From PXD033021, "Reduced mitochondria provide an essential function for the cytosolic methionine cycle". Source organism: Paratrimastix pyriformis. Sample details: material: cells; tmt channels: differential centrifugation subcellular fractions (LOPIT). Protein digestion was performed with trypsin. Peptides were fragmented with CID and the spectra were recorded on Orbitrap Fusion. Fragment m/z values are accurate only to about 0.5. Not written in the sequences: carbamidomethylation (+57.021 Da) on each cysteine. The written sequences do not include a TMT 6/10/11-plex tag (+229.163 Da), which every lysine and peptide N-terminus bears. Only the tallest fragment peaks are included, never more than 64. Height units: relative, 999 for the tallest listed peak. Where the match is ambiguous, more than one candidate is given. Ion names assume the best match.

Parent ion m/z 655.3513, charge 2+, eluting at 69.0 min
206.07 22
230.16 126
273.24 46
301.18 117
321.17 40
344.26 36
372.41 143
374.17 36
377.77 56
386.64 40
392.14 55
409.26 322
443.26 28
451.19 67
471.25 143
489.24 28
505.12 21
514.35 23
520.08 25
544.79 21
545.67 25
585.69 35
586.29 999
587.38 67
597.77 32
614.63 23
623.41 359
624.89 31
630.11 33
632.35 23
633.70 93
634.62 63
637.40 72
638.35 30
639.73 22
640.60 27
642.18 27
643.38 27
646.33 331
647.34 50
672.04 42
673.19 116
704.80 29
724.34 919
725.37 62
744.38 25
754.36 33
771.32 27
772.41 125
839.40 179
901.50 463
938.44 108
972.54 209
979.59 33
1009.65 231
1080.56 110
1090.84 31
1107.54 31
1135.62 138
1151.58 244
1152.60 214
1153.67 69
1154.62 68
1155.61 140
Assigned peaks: [(409.26, "y3"), (637.40, "y5"), (724.34, "y6"), (839.40, "y7"), (938.44, "y8"), (1009.65, "y9"), (301.18, "b1"), (372.41, "b2"), (471.25, "b3"), (586.29, "b4"), (772.41, "b6"), (901.50, "b7"), (972.54, "b8"), (1135.62, "b9"), (321.17, "y2-NH3"), (392.14, "y3-NH3"), (754.36, "b6-H2O"), (273.24, "a1"), (344.26, "a2"), (443.26, "a3"), (646.33, "parent-H2O++"), (587.38, "b4 13C"), (638.35, "y5 13C"), (725.37, "y6 13C")]
Best candidate: AAVDSVEAYR (99%)
PTMs: only the fixed ones
Chemical formula: C54[13C]4H93N14[15N]O19
Monoisotopic mass: 1308.6877 Da
Bonds covered: 9 of 9
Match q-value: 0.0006
Protein's organism: Paratrimastix pyriformis
Measured neutral mass: 1308.688 Da
Order not fixed by the main ion series: none